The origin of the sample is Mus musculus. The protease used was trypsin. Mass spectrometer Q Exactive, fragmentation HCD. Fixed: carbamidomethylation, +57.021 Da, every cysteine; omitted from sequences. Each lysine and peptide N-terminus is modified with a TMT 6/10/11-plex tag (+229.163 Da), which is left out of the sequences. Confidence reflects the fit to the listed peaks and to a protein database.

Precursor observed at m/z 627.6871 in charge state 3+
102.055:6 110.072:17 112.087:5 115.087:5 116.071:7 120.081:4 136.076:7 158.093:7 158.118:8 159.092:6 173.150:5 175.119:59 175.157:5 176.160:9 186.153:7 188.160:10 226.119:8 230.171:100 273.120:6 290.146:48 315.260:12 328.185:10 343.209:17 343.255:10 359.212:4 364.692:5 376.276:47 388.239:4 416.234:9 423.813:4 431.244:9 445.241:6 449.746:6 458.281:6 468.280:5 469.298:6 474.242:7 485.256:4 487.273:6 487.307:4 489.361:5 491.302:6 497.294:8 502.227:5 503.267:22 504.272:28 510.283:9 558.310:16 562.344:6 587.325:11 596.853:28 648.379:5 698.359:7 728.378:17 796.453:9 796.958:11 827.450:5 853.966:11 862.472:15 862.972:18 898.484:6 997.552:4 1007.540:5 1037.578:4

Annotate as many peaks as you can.
175.119,y1 +R
290.146,y2 +D
502.227,y4 +PD
416.234,b2 +GE
503.267,b3 +S
728.378,b5 +PQ
827.450,b6 +V
898.484,b7 +A
997.552,b8 +V
796.453,b13++
853.966,b14++ +D
158.093,y1-NH3
273.120,y2-NH3
1037.578,y9-NH3
485.256,b3-H2O
388.239,a2
102.055,imm(E)
112.087,imm(R-NH3)
230.171,intact tag
796.958,b13++ isotope

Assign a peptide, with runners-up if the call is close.
GESPQVAVIIRPDDR (near certain)

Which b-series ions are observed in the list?
b2, b3, b5, b6, b7, b8, b13 and b14.

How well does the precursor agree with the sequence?
Error +4.0 ppm vs. calculated m/z 627.6846.

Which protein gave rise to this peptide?
Eukaryotic translation initiation factor 4 gamma 1 (Eif4g1, Q6NZJ6), residues 228 to 242.

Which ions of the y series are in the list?
y1, y2 and y4.